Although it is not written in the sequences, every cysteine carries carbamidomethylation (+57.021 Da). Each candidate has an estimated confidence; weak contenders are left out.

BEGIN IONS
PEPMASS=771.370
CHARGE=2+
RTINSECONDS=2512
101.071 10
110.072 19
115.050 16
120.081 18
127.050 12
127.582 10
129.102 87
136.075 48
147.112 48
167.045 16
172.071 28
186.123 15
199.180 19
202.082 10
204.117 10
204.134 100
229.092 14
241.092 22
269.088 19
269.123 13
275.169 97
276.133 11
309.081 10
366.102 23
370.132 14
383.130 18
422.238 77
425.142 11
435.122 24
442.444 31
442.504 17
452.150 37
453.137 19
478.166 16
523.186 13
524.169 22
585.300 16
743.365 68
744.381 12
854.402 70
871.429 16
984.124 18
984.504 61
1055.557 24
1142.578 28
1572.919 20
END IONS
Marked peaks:
204.134	y2
275.169	y3
129.102	y1-18
422.238	y4
854.402	y8-17
743.365	y7
984.504	y9
136.075	imm Y
147.112	y1
1142.578	y11
172.071	b3
1055.557	y10
269.088	b4-17
120.081	imm F
383.130	b5-17
585.300	y5
871.429	y8
115.050	b2
186.123	y2-18
229.092	NN internal
276.133	FAG internal
101.071	imm Q
202.082	NS internal
Best candidate: GGGNNSAIQGTYFAGK, 99%
Theoretical neutral mass: 1540.7270 Da; Protein: Alanine--tRNA ligase (HMPREF9195_02221, A0AA87TFK0); Residues: 375-390; Neutral mass: 1540.725 Da; Residues whose order the peaks leave open: G10-T11

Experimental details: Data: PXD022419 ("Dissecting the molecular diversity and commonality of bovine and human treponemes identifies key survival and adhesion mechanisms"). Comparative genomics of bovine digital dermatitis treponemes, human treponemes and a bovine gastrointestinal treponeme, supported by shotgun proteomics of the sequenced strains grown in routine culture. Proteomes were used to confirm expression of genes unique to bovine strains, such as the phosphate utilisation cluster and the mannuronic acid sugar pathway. Recorded for this sample: material: cell pellet. Protein digestion was performed with trypsin. The measurements were made on Q Exactive.